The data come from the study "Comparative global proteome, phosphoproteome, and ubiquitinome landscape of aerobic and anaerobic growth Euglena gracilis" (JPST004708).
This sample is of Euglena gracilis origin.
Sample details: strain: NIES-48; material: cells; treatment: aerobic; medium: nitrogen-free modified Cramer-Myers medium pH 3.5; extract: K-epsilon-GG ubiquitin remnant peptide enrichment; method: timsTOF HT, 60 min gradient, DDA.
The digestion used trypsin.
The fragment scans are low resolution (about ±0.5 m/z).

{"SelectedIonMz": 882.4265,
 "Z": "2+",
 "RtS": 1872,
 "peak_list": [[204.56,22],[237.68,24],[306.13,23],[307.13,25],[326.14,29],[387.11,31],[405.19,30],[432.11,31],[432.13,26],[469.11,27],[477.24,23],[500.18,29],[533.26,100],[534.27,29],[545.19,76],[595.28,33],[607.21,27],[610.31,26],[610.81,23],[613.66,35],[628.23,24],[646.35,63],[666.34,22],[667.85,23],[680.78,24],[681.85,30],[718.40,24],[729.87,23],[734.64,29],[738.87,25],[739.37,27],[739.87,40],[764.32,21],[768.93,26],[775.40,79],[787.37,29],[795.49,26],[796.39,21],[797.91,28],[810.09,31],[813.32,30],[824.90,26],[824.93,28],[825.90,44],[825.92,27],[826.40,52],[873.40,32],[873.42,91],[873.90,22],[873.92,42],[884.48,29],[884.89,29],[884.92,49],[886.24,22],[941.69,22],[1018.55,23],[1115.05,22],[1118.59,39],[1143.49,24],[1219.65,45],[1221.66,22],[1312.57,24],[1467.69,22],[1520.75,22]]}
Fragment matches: 306.13 y2; 405.19 y3; 533.26 y5; 646.35 y6; 775.40 y7; 1118.59 y9; 1219.65 y10; 610.31 y10^2+; 739.37 y13^2+; 824.93 y15^2+; 432.11 b5; 545.19 b6; 795.49 b15^2+; 387.11 y3-H2O; 628.23 b7-H2O; 729.87 b14^2+ or y13-H2O^2+; 873.42 prec-H2O^2+; 534.27 y5 13C
Leading candidate: DGDGSITTK(+114.04)EIGAVMR
Match confidence: 99%
Other possibilities: none
Monoisotopic mass: 1762.8520 Da
Error: -7.7 ppm
Bond coverage: 11 of 15
Observed mass: 1762.838 Da
Order taken from the database: G2-D3, G4-S5, T8-K9, G12-A13